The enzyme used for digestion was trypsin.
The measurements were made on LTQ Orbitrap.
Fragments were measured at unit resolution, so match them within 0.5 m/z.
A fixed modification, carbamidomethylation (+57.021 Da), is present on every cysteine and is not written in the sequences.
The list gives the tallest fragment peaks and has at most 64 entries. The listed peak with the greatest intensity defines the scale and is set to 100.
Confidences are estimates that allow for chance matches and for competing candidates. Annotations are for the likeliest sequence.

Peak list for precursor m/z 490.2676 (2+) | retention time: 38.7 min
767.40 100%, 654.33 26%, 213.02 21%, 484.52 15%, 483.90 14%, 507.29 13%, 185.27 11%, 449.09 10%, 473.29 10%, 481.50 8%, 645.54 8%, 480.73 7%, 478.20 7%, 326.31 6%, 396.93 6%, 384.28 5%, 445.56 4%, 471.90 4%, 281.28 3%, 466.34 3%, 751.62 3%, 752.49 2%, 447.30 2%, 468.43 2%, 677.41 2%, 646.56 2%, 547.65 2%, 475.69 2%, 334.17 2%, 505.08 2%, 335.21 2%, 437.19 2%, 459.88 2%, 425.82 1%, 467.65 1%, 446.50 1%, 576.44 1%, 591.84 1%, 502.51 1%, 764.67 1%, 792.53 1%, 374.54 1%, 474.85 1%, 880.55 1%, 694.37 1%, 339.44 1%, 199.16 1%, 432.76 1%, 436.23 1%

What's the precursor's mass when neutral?
978.521 Da, i.e. (m/z − 1.00728) × 2.

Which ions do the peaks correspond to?
507.29,y5
654.33,y6
767.40,y7
384.28,y7++
213.02,b2
326.31,b3
473.29,b4
645.54,b6
185.27,a2
481.50,p-H2O++
646.56,b6 13C

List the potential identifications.
VIIFGDMGK, 99%

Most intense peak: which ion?
m/z 767.40 is labelled y7, which refers to the last 7 residues (IFGDMGK), charge 1+.

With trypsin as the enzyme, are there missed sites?
Missed sites: 0.

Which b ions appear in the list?
b2, b3, b4 and b6.

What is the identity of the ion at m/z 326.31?
m/z 326.31 = b3; the first 3 residues (VII), charge 1+.